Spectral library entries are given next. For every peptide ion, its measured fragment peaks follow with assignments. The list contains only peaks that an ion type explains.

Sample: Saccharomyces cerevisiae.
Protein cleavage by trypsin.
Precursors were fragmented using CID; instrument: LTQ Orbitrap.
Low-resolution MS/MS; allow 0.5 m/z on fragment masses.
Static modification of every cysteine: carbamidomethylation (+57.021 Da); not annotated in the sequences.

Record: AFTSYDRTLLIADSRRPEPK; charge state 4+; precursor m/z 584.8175
707.0:10000 "y18+++"
701.1:1082 "y18-H2O+++ or y18-NH3+++"
698.7:4146 "b18+++"
692.7:2008 "b18-H2O+++ or b18-NH3+++"
673.4:1552 "y17+++"
641.6:1038 "y11++ or b11++"
551.6:243 "y14+++"
435.5:2299 "y7++"
244.1:315 "y2"
191.0:210 "a2"
Reliability: 99%

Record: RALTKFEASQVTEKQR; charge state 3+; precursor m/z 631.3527
1046.5:1206 "y9"
976.5:1047 "y8 isotope"
975.5:2351 "y8"
917.5:2329 "b8"
888.5:1760 "y7"
868.7:1384 "y15++"
859.5:1156 "b15++ or y15-H2O++"
846.6:1891 "b7"
795.7:1489 "b14++"
761.5:1614 "y6 isotope"
760.5:5796 "y6"
731.5:1733 "b13++"
662.5:3035 "y5 isotope"
661.5:10000 "y5"
616.5:1506 "b11++"
607.6:1500 "b11-H2O++"
570.5:1831 "b5"
566.8:1085 "b10++"
560.5:2576 "y4"
524.0:2458 "y9++"
459.4:1724 "b8++"
442.3:1466 "b4"
431.3:5093 "y3"
341.3:986 "b3"
303.3:1215 "y2"
Reliability: 99%

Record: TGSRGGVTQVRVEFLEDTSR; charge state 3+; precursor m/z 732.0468
1010.7:341 "b19++"
916.8:10000 "b17++"
897.3:1293 "y16++"
867.6:863 "y7"
858.9:1082 "b16++"
845.5:345 "b9 isotope"
844.7:513 "b9"
794.5:611 "b15++"
790.7:356 "y13++"
720.7:1693 "y6"
716.5:891 "b8"
664.5:1198 "b13++"
550.6:629 "b11++"
478.3:410 "y4"
363.3:1892 "y3"
Reliability: 99%

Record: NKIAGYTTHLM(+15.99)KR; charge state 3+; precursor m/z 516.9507
687.9:296 "b12++"
654.1:10000 "y11++"
597.5:8218 "y10++"
563.4:281 "y4"
561.9:1066 "y9++"
484.4:358 "b5"
451.8:240 "y7++"
427.2:233 "b4"
356.3:1033 "b3"
338.3:427 "b3-H2O"
243.2:648 "b2"
175.1:212 "y1"
Reliability: 98%